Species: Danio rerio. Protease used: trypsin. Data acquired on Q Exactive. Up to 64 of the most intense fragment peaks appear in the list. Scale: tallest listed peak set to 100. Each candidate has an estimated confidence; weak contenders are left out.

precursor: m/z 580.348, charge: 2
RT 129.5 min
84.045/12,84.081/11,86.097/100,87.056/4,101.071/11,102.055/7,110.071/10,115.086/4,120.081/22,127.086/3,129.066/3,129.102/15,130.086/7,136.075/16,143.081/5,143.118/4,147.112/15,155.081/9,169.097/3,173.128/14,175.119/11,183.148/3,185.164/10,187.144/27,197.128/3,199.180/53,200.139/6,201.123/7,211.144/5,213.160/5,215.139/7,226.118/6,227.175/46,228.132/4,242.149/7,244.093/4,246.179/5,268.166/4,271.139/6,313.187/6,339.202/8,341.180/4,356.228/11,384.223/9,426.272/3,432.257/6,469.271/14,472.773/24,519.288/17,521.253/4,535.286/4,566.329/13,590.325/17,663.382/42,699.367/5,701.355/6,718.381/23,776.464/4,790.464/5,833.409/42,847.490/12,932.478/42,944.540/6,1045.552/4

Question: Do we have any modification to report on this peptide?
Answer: None to report.

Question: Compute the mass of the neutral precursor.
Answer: Applying (m/z − 1.00728) × 2 yields 1158.681 Da.

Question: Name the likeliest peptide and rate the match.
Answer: AAAGLLPPPPAGK (confidence 0.99)

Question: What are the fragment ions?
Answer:
84.081,imm. K-NH3
86.097,imm. L/I
115.086,a2
129.102,y1-H2O
130.086,y1-NH3
143.081,b2
147.112,y1
226.118,PAG internal
242.149,AGL internal
271.139,b4
313.187,AAGL internal
356.228,a5
384.223,b5
469.271,y5
566.329,y6
663.382,y7
776.464,y8
Probable co-eluting peptide: ILVDQASGLSR (2+), giving y1 175.119, b2 227.175, y4 432.257, y5 519.288, y6 590.325, y7 718.381, y8 833.409, y9 932.478